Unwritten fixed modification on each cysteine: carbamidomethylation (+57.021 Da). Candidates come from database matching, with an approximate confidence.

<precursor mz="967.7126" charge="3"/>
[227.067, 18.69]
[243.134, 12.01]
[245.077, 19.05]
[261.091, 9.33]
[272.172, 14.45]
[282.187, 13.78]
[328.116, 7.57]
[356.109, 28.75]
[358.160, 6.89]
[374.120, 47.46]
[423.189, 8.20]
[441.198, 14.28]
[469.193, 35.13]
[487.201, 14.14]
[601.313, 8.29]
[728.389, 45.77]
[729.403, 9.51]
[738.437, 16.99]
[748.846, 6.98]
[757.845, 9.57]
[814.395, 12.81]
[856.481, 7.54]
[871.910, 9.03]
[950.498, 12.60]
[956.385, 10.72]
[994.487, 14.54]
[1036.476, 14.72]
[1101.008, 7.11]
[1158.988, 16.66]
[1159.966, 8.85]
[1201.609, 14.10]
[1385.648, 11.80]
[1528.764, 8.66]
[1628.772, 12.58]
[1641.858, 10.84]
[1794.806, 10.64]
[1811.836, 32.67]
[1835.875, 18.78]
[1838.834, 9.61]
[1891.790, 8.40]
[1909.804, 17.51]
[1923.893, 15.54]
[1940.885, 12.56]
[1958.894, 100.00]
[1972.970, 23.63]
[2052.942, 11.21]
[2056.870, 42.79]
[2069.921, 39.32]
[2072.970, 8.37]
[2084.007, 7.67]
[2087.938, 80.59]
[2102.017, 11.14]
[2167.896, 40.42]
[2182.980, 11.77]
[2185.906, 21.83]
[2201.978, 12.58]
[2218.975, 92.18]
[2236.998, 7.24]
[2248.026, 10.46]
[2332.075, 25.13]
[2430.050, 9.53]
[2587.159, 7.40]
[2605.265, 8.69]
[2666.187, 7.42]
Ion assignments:
- 227.067: b2-H2O
- 245.077: b2
- 272.172: y2
- 356.109: b3-H2O
- 358.160: int(DEL)
- 374.120: b3
- 469.193: b4-H2O
- 487.201: b4
- 728.389: y6
- 757.845: y13-H3PO4²⁺
- 814.395: y14-H3PO4²⁺
- 856.481: y7
- 871.910: y15-H3PO4²⁺
- 1158.988: y19-H3PO4²⁺
- 1201.609: y10
- 1385.648: y12-H3PO4
- 1909.804: y16-H3PO4
- 2056.870: y17-H3PO4
- 2185.906: y18-H3PO4
- 2430.050: y20-H3PO4
Rank 1: EDELMEFS(+79.97)DLES(+79.97)DSEEKPCAKPR
ID confidence: 98%
PTMs: phosphorylation on S8 and phosphorylation on S12
Molecular formula: C113H179N29O52P2S2
Precursor mass error: -0.4 ppm
Share of listed intensity explained: 33%
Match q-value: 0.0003
Protein: Chromodomain-helicase-DNA-binding protein 7 (CHD7, Q9P2D1)
Protein's organism: Homo sapiens
Precursor neutral mass: 2900.116 Da
Stretches of unproven order: E1-D2, M5-D13, S14-E16, P18-K21, P22-R23

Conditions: In terms of species, the sample is from Homo sapiens. For digestion, trypsin was used. Instrument: Q Exactive HF-X. Where isotope peaks gave a fragment's charge, it was converted to its singly charged m/z.